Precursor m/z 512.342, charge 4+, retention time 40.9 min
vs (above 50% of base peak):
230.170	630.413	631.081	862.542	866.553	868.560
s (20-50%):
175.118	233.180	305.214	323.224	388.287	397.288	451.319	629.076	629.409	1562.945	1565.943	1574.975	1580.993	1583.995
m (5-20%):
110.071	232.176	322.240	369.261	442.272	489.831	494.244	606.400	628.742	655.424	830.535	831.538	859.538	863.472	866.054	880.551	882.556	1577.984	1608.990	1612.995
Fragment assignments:
| m/z | ion |
|---|---|
| 451.319 | y1 |
| 655.424 | y6++ |
| 369.261 | b1++ |
| 489.831 | b3++ |
| 305.214 | intact tag |
Putative peptide: [TMTpro]-K[TMTpro]LQANK[TMTpro]K[TMTpro]
ID confidence: 90%
Next best: n/a
Mods: a TMTpro tag on the N-terminus, a TMTpro tag on K1, a TMTpro tag on K6 and a TMTpro tag on K7
Bonds covered: 3 of 6
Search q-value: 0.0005
Taxon: Homo sapiens
Precursor neutral mass: 2045.339 Da
Order taken from the database: L2-Q3, A4-K6

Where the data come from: Biological source: Homo sapiens. Digestion was done with trypsin. The spectra come from Orbitrap Exploris 480, and fragmentation was by HCD.